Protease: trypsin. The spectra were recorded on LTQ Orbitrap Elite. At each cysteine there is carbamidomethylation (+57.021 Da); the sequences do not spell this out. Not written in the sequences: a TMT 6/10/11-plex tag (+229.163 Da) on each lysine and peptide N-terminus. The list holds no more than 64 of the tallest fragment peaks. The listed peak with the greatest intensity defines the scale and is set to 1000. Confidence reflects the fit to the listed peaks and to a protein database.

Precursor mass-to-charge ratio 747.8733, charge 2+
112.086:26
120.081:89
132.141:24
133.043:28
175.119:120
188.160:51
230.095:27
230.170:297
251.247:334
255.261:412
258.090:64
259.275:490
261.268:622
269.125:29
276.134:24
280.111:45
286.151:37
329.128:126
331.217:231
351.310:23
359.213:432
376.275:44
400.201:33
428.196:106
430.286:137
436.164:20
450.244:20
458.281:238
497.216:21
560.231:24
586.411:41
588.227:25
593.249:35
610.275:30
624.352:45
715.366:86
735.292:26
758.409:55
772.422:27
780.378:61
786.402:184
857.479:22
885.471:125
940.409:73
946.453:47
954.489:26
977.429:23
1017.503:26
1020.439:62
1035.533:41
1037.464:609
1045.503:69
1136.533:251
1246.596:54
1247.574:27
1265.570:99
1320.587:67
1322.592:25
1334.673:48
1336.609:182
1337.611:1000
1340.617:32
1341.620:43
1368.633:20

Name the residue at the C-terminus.
Arginine, symbol R.

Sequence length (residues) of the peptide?
10 amino acid residues.

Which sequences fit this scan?
EVPCAVCFQR
Confidence: confident, 99%

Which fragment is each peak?
1037.464 -> y8, 359.213 -> b1, 230.170 -> tag ion, 1136.533 -> y9, 458.281 -> b2, 331.217 -> a1, 786.402 -> b5, 430.286 -> a2, 329.128 -> PCA internal, 885.471 -> b6, 175.119 -> y1, 428.196 -> VPCA internal, 120.081 -> imm. F, 715.366 -> b4, 940.409 -> y7, 1045.503 -> b7, 1020.439 -> y8-17, 780.378 -> y6, 758.409 -> a5, 286.151 -> y2-17, 593.249 -> y4-17, 610.275 -> y4, 133.043 -> imm. C(cam), 1017.503 -> a7, 112.086 -> imm. R-17, 735.292 -> PCAVCF internal, 588.227 -> PCAVC internal, 857.479 -> a6, 436.164 -> CFQ internal, 450.244 -> y3

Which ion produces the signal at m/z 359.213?
The peak at m/z 359.213 is assigned to b1, which represents the first residue (E), charge 1+.